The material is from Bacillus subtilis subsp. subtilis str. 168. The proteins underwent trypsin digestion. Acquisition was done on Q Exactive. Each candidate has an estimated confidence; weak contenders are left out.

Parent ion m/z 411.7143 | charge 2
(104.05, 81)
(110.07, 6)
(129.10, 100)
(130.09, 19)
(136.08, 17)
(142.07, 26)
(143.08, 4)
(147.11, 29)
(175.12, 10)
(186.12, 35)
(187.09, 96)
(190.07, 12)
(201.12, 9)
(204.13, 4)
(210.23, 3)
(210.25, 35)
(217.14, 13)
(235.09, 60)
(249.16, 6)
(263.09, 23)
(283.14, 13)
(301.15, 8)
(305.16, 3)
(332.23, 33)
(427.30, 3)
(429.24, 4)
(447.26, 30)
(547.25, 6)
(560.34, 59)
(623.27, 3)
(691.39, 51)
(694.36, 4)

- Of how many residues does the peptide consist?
  7 amino acid residues.

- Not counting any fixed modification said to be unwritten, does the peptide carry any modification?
  No modifications to list.

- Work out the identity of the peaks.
  147.11 -> y1 | 332.23 -> y3 | 447.26 -> y4 | 560.34 -> y5 | 691.39 -> y6 | 263.09 -> b2 | 129.10 -> y1-H2O | 130.09 -> y1-NH3 | 429.24 -> y4-H2O | 235.09 -> a2 | 186.12 -> GK internal | 301.15 -> DGK internal | 104.05 -> M immonium

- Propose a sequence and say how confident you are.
  MMIDGKK
Chance of being right: 98%

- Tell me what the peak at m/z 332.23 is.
  For m/z 332.23, the assignment is y3: the last 3 residues (GKK), charge 1+.

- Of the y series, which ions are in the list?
  y1, y3, y4, y5 and y6.